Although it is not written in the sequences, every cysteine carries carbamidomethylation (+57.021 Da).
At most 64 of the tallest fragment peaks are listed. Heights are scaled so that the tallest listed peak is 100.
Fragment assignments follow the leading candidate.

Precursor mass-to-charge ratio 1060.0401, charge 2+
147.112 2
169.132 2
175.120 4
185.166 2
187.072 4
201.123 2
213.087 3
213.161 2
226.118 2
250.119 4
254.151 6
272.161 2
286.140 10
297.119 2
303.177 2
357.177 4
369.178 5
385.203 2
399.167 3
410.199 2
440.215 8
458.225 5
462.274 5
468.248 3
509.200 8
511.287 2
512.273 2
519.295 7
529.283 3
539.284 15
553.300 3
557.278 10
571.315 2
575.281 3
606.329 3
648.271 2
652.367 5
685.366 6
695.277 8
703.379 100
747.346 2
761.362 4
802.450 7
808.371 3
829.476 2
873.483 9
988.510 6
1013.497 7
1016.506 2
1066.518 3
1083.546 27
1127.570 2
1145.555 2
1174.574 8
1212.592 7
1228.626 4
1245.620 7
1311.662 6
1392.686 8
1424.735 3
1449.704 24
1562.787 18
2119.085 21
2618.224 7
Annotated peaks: 147.112 = y1 +K, 462.274 = y4 +PAF, 519.295 = y5 +G, 606.329 = y6 +S, 703.379 = y7 +P, 802.450 = y8 +V, 873.483 = y9 +A, 988.510 = y10 +D, 1174.574 = y12 +DA, 1245.620 = y13 +A, 1392.686 = y14 +F, 1449.704 = y15 +G, 1562.787 = y16 +L, 187.072 = b2 +GE, 286.140 = b3 +V, 357.177 = b4 +A, 458.225 = b5 +T, 685.366 = y7-H2O, 440.215 = b5-H2O, 539.284 = b6-H2O, 652.367 = b7-H2O, 2119.085 = precursor, 185.166 = internal VL-CO, 201.123 = internal TV, 213.161 = internal VL, 226.118 = internal GPA, 254.151 = internal VAT-H2O, 272.161 = internal VAT
Match: GEVATVLGFADADAVPSGPAFK (secure, 99%)
Chemical formula: C96H147N23O31
Calculated mass: 2118.0633 Da
Error: +1.1 ppm
Matched intensity: 65%
Bond coverage: 17 of 21
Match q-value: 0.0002

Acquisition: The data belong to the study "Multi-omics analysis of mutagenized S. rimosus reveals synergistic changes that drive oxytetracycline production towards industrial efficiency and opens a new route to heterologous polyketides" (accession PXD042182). The origin of the sample is Streptomyces rimosus subsp. rimosus. Recorded for this sample: material: cells. Proteins were digested with trypsin. Data acquired on Q Exactive HF. Processing: isotope clusters collapsed and converted to charge 1; other peaks left as measured.